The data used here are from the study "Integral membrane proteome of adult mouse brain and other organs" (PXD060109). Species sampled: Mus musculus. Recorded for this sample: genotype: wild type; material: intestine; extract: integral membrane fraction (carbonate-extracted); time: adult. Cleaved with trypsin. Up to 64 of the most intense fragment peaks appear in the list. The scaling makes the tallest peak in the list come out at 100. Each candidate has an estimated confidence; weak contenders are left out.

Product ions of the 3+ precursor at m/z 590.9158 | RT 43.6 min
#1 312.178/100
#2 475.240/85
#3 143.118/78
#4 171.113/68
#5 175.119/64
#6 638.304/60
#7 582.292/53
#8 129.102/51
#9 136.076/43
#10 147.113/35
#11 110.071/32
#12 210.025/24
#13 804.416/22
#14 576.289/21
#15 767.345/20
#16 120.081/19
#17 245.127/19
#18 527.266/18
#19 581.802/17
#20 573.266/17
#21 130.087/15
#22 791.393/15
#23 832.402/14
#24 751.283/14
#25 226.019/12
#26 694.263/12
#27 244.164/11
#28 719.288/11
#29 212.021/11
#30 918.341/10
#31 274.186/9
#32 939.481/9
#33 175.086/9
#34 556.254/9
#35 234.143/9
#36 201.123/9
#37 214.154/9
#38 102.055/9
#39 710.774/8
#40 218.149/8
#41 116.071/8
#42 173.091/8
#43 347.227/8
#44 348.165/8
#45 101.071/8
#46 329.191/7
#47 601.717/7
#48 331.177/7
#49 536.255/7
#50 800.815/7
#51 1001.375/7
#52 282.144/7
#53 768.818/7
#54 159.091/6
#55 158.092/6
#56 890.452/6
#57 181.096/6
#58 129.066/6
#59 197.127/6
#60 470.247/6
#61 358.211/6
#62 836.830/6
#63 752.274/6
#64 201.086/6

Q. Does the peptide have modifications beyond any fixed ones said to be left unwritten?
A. Affirmative: oxidation on M8 and trioxidation on C9.

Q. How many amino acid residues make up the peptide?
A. A total of 14 residues.

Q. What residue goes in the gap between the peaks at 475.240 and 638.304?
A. Measured gap 163.064 versus residue mass 163.063: a match to tyrosine (Y).

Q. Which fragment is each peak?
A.
| m/z | ion |
|---|---|
| 175.119 | y1 |
| 312.178 | y2 |
| 475.240 | y3 |
| 638.304 | y4 |
| 767.345 | y5 |
| 918.341 | y6 |
| 601.717 | y8^2 |
| 694.263 | y10^2 |
| 751.283 | y11^2 |
| 800.815 | y12^2 |
| 171.113 | b2 |
| 158.092 | y1-NH3 |
| 1001.375 | y7-CH4SO |
| 719.288 | y11-CH4SO^2 |
| 768.818 | y12-CH4SO^2 |
| 143.118 | a2 |
| 101.071 | imm Q |
| 102.055 | imm E |
| 110.071 | imm H |
| 136.076 | imm Y |

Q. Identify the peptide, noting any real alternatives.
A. VAVNGQHM(+15.99)C(+47.98)EYYHR
Reliability: 0.90

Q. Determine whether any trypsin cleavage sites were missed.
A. Missed cleavages: none.

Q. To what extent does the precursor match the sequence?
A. The error is +0.3 ppm relative to the theoretical m/z of 590.9156.

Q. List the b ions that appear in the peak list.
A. b2.

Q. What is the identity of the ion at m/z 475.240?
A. m/z 475.240 corresponds to y3, i.e. the last 3 residues (YHR), charge 1+.